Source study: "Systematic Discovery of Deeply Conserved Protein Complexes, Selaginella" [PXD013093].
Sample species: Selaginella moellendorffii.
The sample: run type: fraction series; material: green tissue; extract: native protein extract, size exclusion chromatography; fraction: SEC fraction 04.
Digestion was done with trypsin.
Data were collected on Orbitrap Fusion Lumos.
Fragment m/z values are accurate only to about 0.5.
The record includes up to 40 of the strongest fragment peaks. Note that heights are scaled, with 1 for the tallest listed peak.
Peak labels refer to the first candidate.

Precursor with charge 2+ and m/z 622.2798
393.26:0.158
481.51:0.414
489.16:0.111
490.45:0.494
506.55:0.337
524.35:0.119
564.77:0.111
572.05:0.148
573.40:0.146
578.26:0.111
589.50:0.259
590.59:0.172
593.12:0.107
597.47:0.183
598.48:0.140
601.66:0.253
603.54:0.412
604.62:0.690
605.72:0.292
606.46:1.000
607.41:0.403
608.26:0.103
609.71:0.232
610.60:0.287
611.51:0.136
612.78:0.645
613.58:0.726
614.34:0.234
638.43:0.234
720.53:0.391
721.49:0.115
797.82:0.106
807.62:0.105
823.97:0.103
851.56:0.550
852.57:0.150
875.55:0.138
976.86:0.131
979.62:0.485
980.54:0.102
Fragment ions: 393.26 = b3, 490.45 = y8^2+, 524.35 = b4, 572.05 = y9^2+, 606.46 = y5, 607.41 = y5 M+1, 613.58 = p-H2O^2+, 638.43 = b5, 720.53 = y6, 721.49 = y6 M+1, 851.56 = y7, 852.57 = y7 M+1, 979.62 = y8, 980.54 = y8 M+1
Top hit: TYQMNPGNYR (confidence 99%)
Molecular formula: C53H78N16O17S
Calculated mass: 1242.5452 Da
Precursor error: -0.1 ppm
Intensity explained: 46%
Bonds covered: 5 of 9
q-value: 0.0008
Measured neutral mass: 1242.545 Da
Stretches of unproven order: P6-R10